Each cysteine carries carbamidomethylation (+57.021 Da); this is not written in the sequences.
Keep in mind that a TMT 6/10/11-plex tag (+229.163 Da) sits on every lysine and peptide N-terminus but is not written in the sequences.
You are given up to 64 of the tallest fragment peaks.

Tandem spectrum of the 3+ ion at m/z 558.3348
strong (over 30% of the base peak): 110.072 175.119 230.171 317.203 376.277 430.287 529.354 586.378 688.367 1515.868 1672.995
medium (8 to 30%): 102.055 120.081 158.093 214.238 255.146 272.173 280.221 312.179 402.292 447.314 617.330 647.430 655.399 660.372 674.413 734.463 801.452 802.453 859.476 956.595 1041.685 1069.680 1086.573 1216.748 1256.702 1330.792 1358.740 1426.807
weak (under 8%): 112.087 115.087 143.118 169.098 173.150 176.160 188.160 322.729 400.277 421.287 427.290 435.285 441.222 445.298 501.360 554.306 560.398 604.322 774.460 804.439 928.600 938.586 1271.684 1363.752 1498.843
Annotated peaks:
175.119,y_1 +R
272.173,y_2 +P
604.322,y_5 +FNA
804.439,y_7 +SL
1086.573,y_10 +GPQ
322.729,b_2^2 +KG
435.285,b_4^2 +PQ
956.595,b_5 +S
1069.680,b_6 +L
1216.748,b_7 +F
1330.792,b_8 +N
158.093,y_1-17
255.146,y_2-17
938.586,b_5-18
928.600,a_5
1041.685,a_6
1672.995,precursor
112.087,R-17 immonium
120.081,F immonium
230.171,intact tag
Best candidate: KGPQSLFNAPR, almost certain
PTMs: only the fixed ones
Elemental formula: C70[13C]8H127N19[15N]2O19
Calculated mass: 1671.9826 Da
Precursor error: -0.0 ppm
Matched intensity: 33%
Backbone bonds with an ion: 9 of 10
Neutral mass: 1671.983 Da

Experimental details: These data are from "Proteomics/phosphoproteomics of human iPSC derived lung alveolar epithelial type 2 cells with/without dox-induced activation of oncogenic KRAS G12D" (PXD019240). Biological source: Homo sapiens. Recorded for this sample: strain: iPSC line with NKX2-1 GFP and SFTPC tdTomato reporters; material: iPSC-derived alveolar epithelial type 2 cells; genotype: doxycycline-inducible KRAS G12D in AAVS1; extract: whole proteome; tmt mix: doxycycline vs vehicle. The proteins underwent trypsin digestion. The instrument used was Q Exactive HF-X. Charge deconvolution was applied to those fragments whose charge was readable.